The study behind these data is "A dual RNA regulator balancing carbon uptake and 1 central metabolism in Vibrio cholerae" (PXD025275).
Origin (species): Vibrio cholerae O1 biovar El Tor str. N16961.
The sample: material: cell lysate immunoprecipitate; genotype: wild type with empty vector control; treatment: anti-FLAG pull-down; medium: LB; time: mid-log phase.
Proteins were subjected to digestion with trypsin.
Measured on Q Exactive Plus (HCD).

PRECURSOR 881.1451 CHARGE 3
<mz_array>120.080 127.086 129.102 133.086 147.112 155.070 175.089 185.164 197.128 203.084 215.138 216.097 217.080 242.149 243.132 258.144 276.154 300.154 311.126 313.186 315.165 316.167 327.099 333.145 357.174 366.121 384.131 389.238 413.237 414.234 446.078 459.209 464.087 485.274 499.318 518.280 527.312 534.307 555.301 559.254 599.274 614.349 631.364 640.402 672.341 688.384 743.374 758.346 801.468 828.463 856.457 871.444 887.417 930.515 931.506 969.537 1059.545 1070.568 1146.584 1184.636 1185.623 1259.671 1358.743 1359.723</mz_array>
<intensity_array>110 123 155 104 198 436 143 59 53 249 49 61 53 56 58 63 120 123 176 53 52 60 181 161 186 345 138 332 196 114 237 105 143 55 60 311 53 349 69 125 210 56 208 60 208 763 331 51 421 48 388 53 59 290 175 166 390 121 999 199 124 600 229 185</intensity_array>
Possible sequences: {"AMLQDIAILTGGVVISEEIGLELEK": "strong, 90%"}
Modifications: none | Intensity explained: 67% | Neutral mass: 2640.413 Da | Residues whose order the peaks leave open: A1-M2, Q4-D5, T10-G12
Peak identities: 1146.584 = y10, 688.384 = y6, 1259.671 = y11, 801.468 = y7, 1059.545 = y9, 856.457 = b8, 389.238 = y3, 743.374 = b7, 518.280 = y4, 930.515 = y8, 203.084 = b2, 1358.743 = y12, 672.341 = b6, 631.364 = y5, 1184.636 = b12, 147.112 = y1, 413.237 = int DIAI, 357.174 = int LQD, 969.537 = b9, 129.102 = y1-H2O, 175.089 = a2, 559.254 = b5, 300.154 = int DIA, 276.154 = y2, 459.209 = int ISEE, 258.144 = y2-H2O, 216.097 = int TGG, 316.167 = b3, 243.132 = int EI, 242.149 = int LQ, 197.128 = int LT-H2O, 217.080 = int SE, 313.186 = int GGVV, 315.165 = int TGGV, 215.138 = int LT, 828.463 = a8